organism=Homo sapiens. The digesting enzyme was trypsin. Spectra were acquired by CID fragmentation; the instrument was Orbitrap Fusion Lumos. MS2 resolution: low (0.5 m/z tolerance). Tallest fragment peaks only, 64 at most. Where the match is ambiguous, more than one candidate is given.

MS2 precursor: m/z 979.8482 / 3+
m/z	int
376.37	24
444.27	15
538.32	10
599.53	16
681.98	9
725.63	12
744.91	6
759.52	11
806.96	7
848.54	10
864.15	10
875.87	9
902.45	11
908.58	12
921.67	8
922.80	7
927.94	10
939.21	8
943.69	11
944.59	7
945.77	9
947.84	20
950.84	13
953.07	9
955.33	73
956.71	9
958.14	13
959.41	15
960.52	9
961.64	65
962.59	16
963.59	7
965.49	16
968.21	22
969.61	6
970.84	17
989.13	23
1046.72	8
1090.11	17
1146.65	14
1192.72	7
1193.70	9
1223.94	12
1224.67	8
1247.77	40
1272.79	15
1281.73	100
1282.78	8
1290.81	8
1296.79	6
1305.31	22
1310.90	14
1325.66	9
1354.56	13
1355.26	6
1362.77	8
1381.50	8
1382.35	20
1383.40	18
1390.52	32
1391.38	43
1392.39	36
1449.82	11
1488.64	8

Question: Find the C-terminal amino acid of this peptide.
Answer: K = lysine.

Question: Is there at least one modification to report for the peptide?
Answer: Yes - a TMT 6/10/11-plex tag on the N-terminus, a TMT 6/10/11-plex tag on K18 and a TMT 6/10/11-plex tag on K20.

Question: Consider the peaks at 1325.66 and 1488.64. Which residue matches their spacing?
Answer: Observed 162.98, residue mass 163.06, matched to tyrosine (Y).

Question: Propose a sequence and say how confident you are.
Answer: (+229.16)-VDTTLSDSYNYSGTENLK(+229.16)DK(+229.16), probability 0.98

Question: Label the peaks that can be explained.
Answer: y1 = 376.37, b2 = 444.27, y5²⁺ or y10³⁺ = 538.32, y8²⁺ = 681.98, y9²⁺ = 725.63, b11²⁺ = 744.91, b5 = 759.52, y10²⁺ = 806.96, y3 = 848.54, y11²⁺ = 864.15, y4-H2O or b7-H2O = 943.69, y12²⁺ = 945.77, y4 = 961.64, y4 M+1 = 962.59, y13²⁺ or b16²⁺ = 989.13, y14²⁺ = 1046.72, y15²⁺ = 1090.11, y16²⁺ = 1146.65, y18²⁺ = 1247.77, b19-H2O²⁺ = 1272.79, b19²⁺ = 1281.73, y19²⁺ = 1305.31, b10 = 1325.66, y8 = 1362.77, y9 = 1449.82, b11 = 1488.64

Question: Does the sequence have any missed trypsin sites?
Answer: 1, on the C-terminal side of K18.

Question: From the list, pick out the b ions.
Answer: b2, b5, b10, b11 and b19.